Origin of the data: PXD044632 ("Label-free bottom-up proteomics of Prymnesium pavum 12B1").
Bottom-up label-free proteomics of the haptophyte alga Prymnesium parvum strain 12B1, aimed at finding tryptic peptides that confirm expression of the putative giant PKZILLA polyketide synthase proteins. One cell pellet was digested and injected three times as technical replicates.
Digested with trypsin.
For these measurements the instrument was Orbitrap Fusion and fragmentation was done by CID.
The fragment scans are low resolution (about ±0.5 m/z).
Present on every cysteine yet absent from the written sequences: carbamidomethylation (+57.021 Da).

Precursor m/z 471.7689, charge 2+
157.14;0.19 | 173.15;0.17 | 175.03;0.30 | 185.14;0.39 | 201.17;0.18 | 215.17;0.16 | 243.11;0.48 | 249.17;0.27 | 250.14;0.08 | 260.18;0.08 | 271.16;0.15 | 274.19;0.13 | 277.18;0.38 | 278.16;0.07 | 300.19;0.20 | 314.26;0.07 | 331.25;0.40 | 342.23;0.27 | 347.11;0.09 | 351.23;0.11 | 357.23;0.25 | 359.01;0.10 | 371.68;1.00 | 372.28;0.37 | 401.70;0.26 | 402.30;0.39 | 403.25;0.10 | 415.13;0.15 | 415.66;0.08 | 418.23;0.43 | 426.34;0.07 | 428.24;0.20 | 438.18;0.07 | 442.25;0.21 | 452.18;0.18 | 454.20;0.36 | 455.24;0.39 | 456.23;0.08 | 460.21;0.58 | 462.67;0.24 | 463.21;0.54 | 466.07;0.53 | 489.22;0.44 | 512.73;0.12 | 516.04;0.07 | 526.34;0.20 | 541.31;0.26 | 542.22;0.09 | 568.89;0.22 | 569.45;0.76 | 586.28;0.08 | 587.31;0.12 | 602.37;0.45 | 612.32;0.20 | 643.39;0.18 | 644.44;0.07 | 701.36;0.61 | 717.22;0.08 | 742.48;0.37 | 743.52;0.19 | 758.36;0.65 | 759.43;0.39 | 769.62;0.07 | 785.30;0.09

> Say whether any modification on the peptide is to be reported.
None to report.

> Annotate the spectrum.
157.14 is a2+ or y1-H2O+, 175.03 is y1+, 185.14 is b2+, 274.19 is y2+, 300.19 is b3+, 314.26 is y3-NH3+, 331.25 is y3+, 357.23 is b4+, 402.30 is y4+, 403.25 is y4+ iso1, 442.25 is a5+, 452.18 is b5-H2O+, 462.67 is prec-H2O++, 541.31 is b6+, 542.22 is b6+ iso1, 586.28 is y6+, 612.32 is b7+, 643.39 is y7+, 644.44 is y7+ iso1, 758.36 is y8+, 759.43 is y8+ iso1

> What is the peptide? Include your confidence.
LADGLAAGVR (very strong)

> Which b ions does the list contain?
b2, b3, b4, b6 and b7.

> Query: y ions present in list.
y1, y2, y3, y4, y6, y7 and y8.